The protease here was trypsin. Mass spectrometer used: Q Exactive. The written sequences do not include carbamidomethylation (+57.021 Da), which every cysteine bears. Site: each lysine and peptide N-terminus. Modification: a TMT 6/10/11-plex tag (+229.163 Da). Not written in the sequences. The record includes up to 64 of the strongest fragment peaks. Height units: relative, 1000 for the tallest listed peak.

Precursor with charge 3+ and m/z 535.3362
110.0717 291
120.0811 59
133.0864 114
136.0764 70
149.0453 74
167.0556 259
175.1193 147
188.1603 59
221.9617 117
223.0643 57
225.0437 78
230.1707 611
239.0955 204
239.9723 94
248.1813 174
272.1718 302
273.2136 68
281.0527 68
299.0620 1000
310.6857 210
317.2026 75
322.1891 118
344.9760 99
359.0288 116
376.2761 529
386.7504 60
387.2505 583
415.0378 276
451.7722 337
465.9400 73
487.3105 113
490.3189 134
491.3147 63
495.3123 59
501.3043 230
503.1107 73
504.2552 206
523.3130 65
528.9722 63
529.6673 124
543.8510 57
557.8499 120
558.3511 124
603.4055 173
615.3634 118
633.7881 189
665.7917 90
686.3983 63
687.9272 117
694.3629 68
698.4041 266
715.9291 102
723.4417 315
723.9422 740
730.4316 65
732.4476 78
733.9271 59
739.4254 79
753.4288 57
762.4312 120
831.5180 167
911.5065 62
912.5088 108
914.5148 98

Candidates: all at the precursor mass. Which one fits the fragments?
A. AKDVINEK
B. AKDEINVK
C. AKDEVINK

The peptide is AKDEVINK (C).

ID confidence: 98%
Peak labels:
mz,ion
230.1707,intact tag
387.2505,b3(2+)
376.2761,y1
451.7722,b4(2+)
501.3043,b5(2+)
603.4055,y3
831.5180,y5
490.3189,y2
529.6673,p-NH3(3+)
558.3511,b6(2+) M+1
557.8499,b6(2+)
273.2136,a1